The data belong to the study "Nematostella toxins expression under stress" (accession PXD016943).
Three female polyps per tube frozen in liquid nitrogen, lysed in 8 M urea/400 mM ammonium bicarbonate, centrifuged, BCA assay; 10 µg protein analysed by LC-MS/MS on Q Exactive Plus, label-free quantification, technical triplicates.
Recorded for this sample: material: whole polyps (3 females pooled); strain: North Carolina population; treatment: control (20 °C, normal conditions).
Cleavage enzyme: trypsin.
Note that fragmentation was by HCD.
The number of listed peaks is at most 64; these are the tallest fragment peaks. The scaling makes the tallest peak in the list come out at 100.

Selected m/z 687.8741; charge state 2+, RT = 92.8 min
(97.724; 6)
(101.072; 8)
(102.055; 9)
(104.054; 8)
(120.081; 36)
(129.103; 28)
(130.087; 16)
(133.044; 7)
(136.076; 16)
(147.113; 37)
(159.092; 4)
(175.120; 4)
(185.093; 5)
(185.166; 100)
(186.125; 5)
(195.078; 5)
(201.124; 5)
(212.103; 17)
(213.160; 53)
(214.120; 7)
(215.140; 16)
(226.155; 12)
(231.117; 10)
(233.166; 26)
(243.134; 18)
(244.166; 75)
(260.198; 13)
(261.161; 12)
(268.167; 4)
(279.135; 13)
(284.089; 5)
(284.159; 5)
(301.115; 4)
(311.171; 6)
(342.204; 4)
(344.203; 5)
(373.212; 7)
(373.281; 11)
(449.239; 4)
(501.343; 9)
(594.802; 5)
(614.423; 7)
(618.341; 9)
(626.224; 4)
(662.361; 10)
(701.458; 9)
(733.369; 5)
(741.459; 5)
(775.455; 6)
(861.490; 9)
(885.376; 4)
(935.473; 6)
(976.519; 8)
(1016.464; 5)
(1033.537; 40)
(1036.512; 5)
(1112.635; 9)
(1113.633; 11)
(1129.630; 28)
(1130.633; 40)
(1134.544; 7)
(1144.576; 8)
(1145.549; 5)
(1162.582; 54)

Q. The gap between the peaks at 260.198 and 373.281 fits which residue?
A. The distance between the peaks is 113.083, which fits the residue mass of leucine or isoleucine (L/I), 113.084.

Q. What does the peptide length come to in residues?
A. The peptide has 12 residues.

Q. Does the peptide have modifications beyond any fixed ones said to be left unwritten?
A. Yes, specifically carbamidomethylation on C6.

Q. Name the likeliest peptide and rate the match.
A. VLEGDC(cam)SLQLLK (prob. 99%)

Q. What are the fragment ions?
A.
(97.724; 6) ?
(101.072; 8) immonium Q
(102.055; 9) immonium E
(104.054; 8) ?
(120.081; 36) ?
(129.103; 28) y(1)-H2O
(130.087; 16) y(1)-NH3
(133.044; 7) immonium C(cam)
(136.076; 16) ?
(147.113; 37) y(1)
(159.092; 4) ?
(175.120; 4) ?
(185.093; 5) ?
(185.166; 100) a(2)
(186.125; 5) ?
(195.078; 5) ?
(201.124; 5) internal SL
(212.103; 17) ?
(213.160; 53) b(2)
(214.120; 7) ?
(215.140; 16) internal LE-CO
(226.155; 12) ?
(231.117; 10) ?
(233.166; 26) ?
(243.134; 18) internal LE
(244.166; 75) ?
(260.198; 13) y(2)
(261.161; 12) ?
(268.167; 4) ?
(279.135; 13) ?
(284.089; 5) ?
(284.159; 5) ?
(301.115; 4) ?
(311.171; 6) ?
(342.204; 4) b(3)
(344.203; 5) ?
(373.212; 7) ?
(373.281; 11) y(3)
(449.239; 4) ?
(501.343; 9) y(4)
(594.802; 5) ?
(614.423; 7) y(5)
(618.341; 9) ?
(626.224; 4) ?
(662.361; 10) ?
(701.458; 9) y(6)
(733.369; 5) ?
(741.459; 5) ?
(775.455; 6) ?
(861.490; 9) y(7)
(885.376; 4) ?
(935.473; 6) ?
(976.519; 8) y(8)
(1016.464; 5) ?
(1033.537; 40) y(9)
(1036.512; 5) ?
(1112.635; 9) ?
(1113.633; 11) ?
(1129.630; 28) ?
(1130.633; 40) ?
(1134.544; 7) ?
(1144.576; 8) y(10)-H2O
(1145.549; 5) y(10)-NH3
(1162.582; 54) y(10)